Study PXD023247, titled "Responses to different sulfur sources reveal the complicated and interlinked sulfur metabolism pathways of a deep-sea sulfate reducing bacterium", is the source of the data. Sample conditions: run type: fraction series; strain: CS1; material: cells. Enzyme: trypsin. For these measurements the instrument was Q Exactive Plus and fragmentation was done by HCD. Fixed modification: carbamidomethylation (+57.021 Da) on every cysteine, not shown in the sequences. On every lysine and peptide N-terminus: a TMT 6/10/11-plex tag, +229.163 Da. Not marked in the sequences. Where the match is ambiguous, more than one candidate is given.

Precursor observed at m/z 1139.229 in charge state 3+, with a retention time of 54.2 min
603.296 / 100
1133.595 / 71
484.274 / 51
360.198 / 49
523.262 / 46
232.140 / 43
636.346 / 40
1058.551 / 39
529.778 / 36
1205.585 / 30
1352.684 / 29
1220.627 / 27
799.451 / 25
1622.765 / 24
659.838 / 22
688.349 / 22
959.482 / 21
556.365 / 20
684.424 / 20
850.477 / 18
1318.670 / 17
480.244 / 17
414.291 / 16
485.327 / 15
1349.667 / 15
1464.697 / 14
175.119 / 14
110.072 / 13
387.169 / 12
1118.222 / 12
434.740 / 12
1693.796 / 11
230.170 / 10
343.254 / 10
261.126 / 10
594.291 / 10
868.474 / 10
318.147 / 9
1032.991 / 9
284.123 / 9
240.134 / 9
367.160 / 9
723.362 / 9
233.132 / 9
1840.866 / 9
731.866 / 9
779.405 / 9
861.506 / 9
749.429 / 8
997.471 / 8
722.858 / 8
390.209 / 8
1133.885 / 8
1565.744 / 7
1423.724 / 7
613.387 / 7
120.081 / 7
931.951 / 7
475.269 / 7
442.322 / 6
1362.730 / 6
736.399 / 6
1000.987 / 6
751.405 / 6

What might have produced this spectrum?
#1 AIAAGADCVM[+15.9949]IGSLFAGTDESPGETILYQGR (99%)

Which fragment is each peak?
m/z 175.12: y1
m/z 232.14: y2
m/z 360.20: y3
m/z 523.26: y4
m/z 636.35: y5
m/z 749.43: y6
m/z 850.48: y7
m/z 1133.60: y10
m/z 1220.63: y11
m/z 1349.67: y12
m/z 1464.70: y13
m/z 1565.74: y14
m/z 1622.77: y15
m/z 1693.80: y16
m/z 1840.87: y17
m/z 414.29: b2
m/z 485.33: b3
m/z 556.37: b4
m/z 613.39: b5
m/z 684.42: b6
m/z 799.45: b7
m/z 959.48: b8
m/z 1058.55: b9
m/z 1205.59: b10
m/z 1318.67: b11
m/z 233.13: internal-M[+15.9949]I-CO
m/z 261.13: internal-M[+15.9949]I
m/z 284.12: internal-PGE
m/z 318.15: internal-M[+15.9949]IG
m/z 120.08: immonium F
m/z 230.17: tag ion